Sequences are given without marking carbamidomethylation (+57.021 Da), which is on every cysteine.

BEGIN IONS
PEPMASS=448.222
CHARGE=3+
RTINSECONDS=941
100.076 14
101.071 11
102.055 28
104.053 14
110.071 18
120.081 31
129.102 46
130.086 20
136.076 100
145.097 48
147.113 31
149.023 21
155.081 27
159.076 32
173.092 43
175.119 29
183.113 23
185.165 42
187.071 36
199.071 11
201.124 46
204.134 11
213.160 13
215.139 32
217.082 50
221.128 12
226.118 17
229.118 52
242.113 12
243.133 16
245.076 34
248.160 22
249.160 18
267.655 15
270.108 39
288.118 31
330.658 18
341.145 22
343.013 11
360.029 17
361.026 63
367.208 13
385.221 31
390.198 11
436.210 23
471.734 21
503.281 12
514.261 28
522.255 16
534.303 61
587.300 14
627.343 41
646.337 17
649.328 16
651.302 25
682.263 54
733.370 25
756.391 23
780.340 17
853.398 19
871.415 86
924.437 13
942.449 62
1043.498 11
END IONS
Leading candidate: IDATAN(+0.98)ELEHTK, probability 99%
Elemental formula: C56H91N15O23
Calculated mass: 1341.6412 Da
Backbone bonds with an ion: 10 of 11
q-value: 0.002
Observed mass: 1341.644 Da
Residues whose order the peaks leave open: I1-D2
Labelled peaks: y(1) at 147.113; y(2) at 248.160; y(3) at 385.221; y(4) at 514.261; y(5) at 627.343; y(6) at 756.391; y(7) at 871.415; y(7)++ at 436.210; y(8) at 942.449; y(8)++ at 471.734; y(9) at 1043.498; y(9)++ at 522.255; b(2) at 229.118; y(1)-H2O at 129.102; y(1)-NH3 at 130.086; y(3)-H2O at 367.208; y(7)-H2O at 853.398; y(8)-H2O at 924.437; a(2) at 201.124; int. DAT-H2O at 270.108; int. DAT at 288.118; imm(E) at 102.055; imm(H) at 110.071

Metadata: Sample details: material: salivary glands (mature females); extract: soluble protein, trypsin digest. The peptides come from proteins digested with trypsin. Acquisition was done on Q Exactive Plus.